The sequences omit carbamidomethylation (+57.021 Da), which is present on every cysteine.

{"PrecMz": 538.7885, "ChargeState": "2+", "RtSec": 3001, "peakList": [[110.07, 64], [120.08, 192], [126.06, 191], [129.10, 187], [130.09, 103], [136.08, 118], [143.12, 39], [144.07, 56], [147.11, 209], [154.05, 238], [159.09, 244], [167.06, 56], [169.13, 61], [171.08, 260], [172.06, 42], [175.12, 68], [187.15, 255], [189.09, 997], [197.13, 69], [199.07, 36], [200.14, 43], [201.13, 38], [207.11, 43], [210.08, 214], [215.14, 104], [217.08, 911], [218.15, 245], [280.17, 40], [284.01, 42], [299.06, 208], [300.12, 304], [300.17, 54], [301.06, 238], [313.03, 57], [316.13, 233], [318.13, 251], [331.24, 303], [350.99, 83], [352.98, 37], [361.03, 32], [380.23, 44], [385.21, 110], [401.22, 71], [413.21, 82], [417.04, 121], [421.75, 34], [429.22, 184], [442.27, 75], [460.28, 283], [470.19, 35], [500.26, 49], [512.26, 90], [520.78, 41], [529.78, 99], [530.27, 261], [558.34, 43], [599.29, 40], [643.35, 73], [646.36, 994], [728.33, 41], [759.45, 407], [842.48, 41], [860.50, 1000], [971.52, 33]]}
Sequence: SETLWEIAK - very high, 99%
Modified residues: none; Formula: C49H77N11O16; Monoisotopic mass: 1075.5550 Da; From protein: Cytoplasmic dynein 2 light intermediate chain 1 (DYNC2LI1, Q8TCX1); Observed mass: 1075.562 Da; Residues whose order the peaks leave open: S1-E2
Explained peaks:
ion	m/z
y1-H2O	129.10
y1-NH3	130.09
y1	147.11
immonium W	159.09
internal TL-CO	187.15
a2	189.09
internal TL-H2O	197.13
b2-H2O	199.07
y2-H2O	200.14
y2-NH3	201.13
internal TL	215.14
b2	217.08
y2	218.15
b3-H2O	300.12
internal LW	300.17
internal WE	316.13
b3	318.13
y3	331.24
y6++	380.23
internal TLW	401.22
b4-H2O	413.21
y7-H2O++	421.75
internal LWE	429.22
y4-H2O	442.27
y4	460.28
internal WEIA	500.26
p-H2O++	529.78
internal ETLW	530.27
b5-H2O	599.29
y5	646.36
b6-H2O	728.33
y6	759.45
y7-H2O	842.48
y7	860.50
y8-H2O	971.52

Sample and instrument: Sample organism: Homo sapiens. Precursor fragmentation: HCD.